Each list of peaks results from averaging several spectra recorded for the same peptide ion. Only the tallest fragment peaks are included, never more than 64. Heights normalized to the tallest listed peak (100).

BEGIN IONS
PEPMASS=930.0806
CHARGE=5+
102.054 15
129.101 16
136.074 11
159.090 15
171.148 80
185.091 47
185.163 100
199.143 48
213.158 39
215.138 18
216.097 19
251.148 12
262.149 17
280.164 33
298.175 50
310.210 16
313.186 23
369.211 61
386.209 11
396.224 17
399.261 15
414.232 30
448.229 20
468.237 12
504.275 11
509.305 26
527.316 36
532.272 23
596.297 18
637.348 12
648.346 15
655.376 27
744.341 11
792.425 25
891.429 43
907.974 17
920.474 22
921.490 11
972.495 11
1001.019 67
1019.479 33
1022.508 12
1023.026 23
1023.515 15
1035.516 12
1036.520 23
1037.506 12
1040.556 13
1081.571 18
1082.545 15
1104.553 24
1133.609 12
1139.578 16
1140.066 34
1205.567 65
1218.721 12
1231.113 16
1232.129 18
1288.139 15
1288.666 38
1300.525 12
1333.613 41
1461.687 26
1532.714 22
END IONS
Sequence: VVNTLGAPIDGKGPLDHDGFSAVEAIAPGVIERQ[Deamidated]SVDQPVQTGYK
ID confidence: low, 50%
Not ruled out: VVNTLGAPIDGKGPLDHDGFSAVEAIAPGVIER[Deamidated]QSVDQPVQTGYK (very low, 30%); VVNTLGAPIDGKGPLDHDGFSAVEAIAPGVIERQSVDQ[Deamidated]PVQTGYK (very low, 10%)
Protein: ATP synthase subunit alpha (atpA, P0ABB0); Location: 107-151; Organism: Escherichia coli
Peak identities (first sequence):
m/z 102.054: imm. E
m/z 129.101: y1-H2O
m/z 136.074: imm. Y
m/z 171.148: a2
m/z 199.143: b2
m/z 313.186: b3
m/z 396.224: b4-H2O
m/z 414.232: b4
m/z 468.237: y4
m/z 509.305: b5-H2O
m/z 527.316: b5
m/z 596.297: y5
m/z 637.348: b7-H2O
m/z 655.376: b7
m/z 792.425: y7
m/z 920.474: y8
m/z 921.490: y8 iso1
m/z 1035.516: y9
m/z 1037.506: b21-NH3++
m/z 1231.113: b25++
m/z 1333.613: y12-NH3

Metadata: Organism: Escherichia coli. Fragmentation used: HCD.